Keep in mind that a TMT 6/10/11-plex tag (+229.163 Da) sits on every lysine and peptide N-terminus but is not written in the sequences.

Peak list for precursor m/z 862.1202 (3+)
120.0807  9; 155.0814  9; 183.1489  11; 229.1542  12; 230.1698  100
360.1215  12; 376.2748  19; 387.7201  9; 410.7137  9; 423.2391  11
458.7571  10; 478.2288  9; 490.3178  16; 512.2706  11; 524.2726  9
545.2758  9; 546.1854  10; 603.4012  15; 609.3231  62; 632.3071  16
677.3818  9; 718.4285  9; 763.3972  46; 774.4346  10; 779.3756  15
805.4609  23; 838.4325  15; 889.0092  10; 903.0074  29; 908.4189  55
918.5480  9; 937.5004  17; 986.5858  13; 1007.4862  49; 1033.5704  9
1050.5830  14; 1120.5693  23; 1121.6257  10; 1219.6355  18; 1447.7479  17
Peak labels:
* 120.0807 = imm. F
* 230.1698 = cleaved tag
* 360.1215 = internal PM(ox)D
* 376.2748 = y1
* 490.3178 = y2
* 524.2726 = b2
* 546.1854 = internal PM(ox)DAD
* 603.4012 = y3
* 718.4285 = y4
* 774.4346 = b5-CH4SO
* 805.4609 = y5
* 838.4325 = b5
* 918.5480 = y6
* 937.5004 = b6
* 986.5858 = b7-CH4SO
* 1033.5704 = y7
* 1050.5830 = b7
* 1121.6257 = b8
* 1219.6355 = y9
What it could be:
  FM(ox)VQSVLAPM(ox)DADLSDLNK, very high
Precursor error: +2.2 ppm | Observed mass: 2583.339 Da

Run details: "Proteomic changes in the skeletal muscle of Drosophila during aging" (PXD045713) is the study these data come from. The sample material stems from Drosophila melanogaster. Proteins were subjected to digestion with trypsin. Acquisition: HCD on Orbitrap Fusion.